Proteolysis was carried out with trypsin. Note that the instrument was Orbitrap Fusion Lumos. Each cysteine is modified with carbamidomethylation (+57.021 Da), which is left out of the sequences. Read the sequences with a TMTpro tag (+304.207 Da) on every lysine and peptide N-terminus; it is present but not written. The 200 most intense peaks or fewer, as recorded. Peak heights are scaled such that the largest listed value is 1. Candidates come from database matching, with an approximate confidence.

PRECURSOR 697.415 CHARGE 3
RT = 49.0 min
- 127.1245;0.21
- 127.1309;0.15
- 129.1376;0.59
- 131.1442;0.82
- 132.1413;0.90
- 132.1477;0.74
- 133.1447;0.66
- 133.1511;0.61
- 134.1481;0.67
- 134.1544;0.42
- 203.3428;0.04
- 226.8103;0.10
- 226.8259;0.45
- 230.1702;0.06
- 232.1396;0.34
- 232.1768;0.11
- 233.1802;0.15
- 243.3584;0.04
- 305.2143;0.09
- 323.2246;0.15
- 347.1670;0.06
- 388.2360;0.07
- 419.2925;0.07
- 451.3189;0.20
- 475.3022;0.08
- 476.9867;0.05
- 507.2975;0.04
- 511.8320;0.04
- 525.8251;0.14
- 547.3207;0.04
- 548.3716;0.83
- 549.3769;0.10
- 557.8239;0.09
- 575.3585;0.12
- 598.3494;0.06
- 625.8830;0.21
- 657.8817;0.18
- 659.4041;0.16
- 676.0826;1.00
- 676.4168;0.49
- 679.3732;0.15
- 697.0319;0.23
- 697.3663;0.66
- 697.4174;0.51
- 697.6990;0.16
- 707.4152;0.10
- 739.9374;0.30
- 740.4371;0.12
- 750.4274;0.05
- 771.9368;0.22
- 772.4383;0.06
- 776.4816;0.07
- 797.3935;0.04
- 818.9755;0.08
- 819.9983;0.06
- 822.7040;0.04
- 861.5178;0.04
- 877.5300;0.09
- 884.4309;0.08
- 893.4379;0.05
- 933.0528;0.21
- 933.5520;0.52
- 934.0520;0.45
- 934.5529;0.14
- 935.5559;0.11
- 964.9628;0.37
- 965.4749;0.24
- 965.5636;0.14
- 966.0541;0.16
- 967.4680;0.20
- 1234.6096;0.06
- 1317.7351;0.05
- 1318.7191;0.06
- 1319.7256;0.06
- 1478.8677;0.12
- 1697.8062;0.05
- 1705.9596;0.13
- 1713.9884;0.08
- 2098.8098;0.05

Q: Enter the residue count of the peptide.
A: Peptide length = 10 residues.

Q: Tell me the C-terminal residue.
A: Lysine (K).

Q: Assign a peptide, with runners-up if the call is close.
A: M[Oxidation]KETVTVEPK
Match probability: 99%

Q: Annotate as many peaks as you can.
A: 676.08 [p-CH4SO+++], 132.14 [tag reporter], 548.37 [y2], 131.14 [tag reporter], 132.15 [tag reporter], 134.15 [tag reporter], 133.14 [tag reporter], 133.15 [tag reporter], 129.14 [tag reporter], 697.42 [p+++], 676.42 [p-CH4SO+++ 13C], 134.15 [tag reporter], 771.94 [b8++], 127.12 [tag reporter], 451.32 [y1], 657.88 [b6++], 659.40 [y3-H2O], 127.13 [tag reporter], 1478.87 [b8-CH4SO], 707.42 [b7++], 549.38 [y2 13C], 305.21 [cleaved tag], 877.53 [y5], 557.82 [b4++], 776.48 [y4], 598.35 [b5-H2O++], 820.00 [y9++], 772.44 [b8++ 13C], 507.30 [b3++]

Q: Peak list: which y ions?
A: y1, y2, y4, y5 and y9.

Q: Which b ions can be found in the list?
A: b3, b4, b6, b7 and b8.

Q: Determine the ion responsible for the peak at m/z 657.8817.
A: The ion b6++ gives the peak at m/z 657.8817; it corresponds to the first 6 residues (MKETVT), charge 2+.